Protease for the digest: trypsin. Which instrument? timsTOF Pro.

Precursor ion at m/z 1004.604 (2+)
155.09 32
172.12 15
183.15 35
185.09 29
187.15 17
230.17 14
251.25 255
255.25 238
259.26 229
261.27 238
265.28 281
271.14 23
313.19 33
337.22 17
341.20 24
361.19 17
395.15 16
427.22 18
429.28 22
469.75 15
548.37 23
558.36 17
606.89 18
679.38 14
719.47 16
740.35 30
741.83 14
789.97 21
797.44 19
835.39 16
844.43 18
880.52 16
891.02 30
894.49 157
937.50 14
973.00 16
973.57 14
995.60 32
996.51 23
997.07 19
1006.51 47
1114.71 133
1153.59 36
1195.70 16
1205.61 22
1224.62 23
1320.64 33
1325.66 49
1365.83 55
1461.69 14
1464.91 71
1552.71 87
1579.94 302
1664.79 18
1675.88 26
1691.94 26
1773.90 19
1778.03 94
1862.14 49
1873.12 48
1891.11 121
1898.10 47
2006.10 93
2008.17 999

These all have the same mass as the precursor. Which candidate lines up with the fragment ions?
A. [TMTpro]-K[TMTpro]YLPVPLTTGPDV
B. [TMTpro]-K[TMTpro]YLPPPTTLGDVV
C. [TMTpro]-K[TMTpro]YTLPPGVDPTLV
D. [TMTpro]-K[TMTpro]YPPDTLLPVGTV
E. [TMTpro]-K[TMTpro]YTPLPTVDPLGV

The answer is C.

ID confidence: firm
Peak annotations: {"y4": 429.28, "y8": 797.44, "y9": 894.49, "b4": 1114.71, "b7": 1365.83, "b8": 1464.91, "b9": 1579.94, "b11": 1778.03, "b12": 1891.11, "b11-H2O^2": 880.52, "b12-H2O": 1873.12, "parent-H2O^2": 995.60, "int(DPTL)": 427.22}